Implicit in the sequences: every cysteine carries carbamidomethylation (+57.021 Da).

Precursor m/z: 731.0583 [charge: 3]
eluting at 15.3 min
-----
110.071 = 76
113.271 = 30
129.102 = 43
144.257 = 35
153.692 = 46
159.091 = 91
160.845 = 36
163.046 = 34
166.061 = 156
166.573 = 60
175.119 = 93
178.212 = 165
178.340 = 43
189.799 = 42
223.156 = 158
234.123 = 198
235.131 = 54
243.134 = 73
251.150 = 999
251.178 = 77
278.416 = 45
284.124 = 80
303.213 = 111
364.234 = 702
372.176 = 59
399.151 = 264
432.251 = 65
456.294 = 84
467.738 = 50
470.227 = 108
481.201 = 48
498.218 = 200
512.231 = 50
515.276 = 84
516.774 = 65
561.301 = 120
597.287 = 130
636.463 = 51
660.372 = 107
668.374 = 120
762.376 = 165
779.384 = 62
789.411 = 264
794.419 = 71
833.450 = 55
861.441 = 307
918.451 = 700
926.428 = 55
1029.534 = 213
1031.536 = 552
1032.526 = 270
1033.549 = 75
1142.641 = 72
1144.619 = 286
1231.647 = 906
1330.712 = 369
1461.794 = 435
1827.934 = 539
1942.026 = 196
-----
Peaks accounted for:
m/z 175.119: y1 +R
m/z 303.213: y2 +K
m/z 432.251: y3 +E
m/z 561.301: y4 +E
m/z 660.372: y5 +V
m/z 789.411: y6 +E
m/z 918.451: y7 +E
m/z 1031.536: y8 +I
m/z 1144.619: y9 +I
m/z 1231.647: y10 +S
m/z 1330.712: y11 +V
m/z 1827.934: y16
m/z 251.150: b2 +LH
m/z 364.234: b3 +L
m/z 762.376: b7
m/z 861.441: b8 +V
m/z 1029.534: b10-H2O
m/z 515.276: b10-H2O 2+
m/z 223.156: a2
m/z 833.450: a8
m/z 243.134: int(IE)
m/z 284.124: int(PAD)
m/z 372.176: int(IEE)
m/z 399.151: int(PADD)
m/z 498.218: int(PADDV)
m/z 597.287: int(PADDVV)
m/z 110.071: immonium H
Rank 1: LHLPADDVVSIIEEVEEKR (near certain, 99%)
Calculated mass: 2190.1532 Da
Mass error: -0.1 ppm
Explained intensity: 72%
Backbone bonds with an ion: 14 of 18
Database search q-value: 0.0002
Neutral mass: 2190.153 Da

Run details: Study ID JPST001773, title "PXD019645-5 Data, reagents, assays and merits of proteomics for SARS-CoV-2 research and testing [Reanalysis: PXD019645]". The proteins had been digested by trypsin. Note that the instrument was Orbitrap Fusion Lumos.